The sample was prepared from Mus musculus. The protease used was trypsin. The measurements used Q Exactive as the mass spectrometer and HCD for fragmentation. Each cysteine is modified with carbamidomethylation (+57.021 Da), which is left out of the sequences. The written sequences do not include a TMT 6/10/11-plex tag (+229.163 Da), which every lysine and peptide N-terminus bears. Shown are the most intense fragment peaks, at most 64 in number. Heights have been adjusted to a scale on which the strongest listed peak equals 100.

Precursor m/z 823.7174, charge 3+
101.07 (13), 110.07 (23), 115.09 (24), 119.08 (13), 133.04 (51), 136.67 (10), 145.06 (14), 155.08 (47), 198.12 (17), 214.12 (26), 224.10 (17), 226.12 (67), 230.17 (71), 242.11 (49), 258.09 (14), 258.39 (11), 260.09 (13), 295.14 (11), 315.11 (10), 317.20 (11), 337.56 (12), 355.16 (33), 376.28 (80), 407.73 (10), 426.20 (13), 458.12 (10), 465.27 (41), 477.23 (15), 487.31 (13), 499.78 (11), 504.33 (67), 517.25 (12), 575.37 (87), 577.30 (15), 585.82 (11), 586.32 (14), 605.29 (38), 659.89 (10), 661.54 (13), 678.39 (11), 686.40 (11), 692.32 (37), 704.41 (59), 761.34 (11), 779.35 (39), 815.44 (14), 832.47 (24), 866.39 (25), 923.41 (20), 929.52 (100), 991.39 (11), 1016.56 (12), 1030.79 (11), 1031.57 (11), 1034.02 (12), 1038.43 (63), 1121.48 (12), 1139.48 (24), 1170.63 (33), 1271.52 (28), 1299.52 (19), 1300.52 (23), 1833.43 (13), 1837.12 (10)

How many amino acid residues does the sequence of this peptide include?
The peptide is 19 residues long.

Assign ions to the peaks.
y1 376.28
y2 504.33
y3 575.37
y4 704.41
y5 832.47
y6 929.52
y6++ 465.27
y7 1016.56
y9 1170.63
y9++ 585.82
b1 317.20
b2 477.23
b3 605.29
b4 692.32
b5 779.35
b6 866.39
b7 923.41
b8 1038.43
b9 1139.48
b10 1299.52
y2-NH3 487.31
y4-H2O 686.40
y5-NH3 815.44
y5-H2O++ 407.73
y7-H2O++ 499.78
b5-H2O 761.34
b9-H2O 1121.48
a3 577.30
a10 1271.52
internal SG 145.06
internal PG 155.08
internal PQ-CO 198.12
internal PGS-H2O 224.10
internal PQ 226.12
internal PGS 242.11
internal CP 258.09
internal SGD 260.09
internal CPG 315.11
internal PQE 355.16
internal PQEA 426.20
imm. Q 101.07
imm. C(cam) 133.04
whole tag 230.17
y9++ iso1 586.32
b10 iso1 1300.52

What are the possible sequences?
SCQSSSGDTCPGSPQEAQK
Assignment confidence: confident

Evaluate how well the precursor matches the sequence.
The m/z should be 823.7177 in theory, so the error is -0.4 ppm.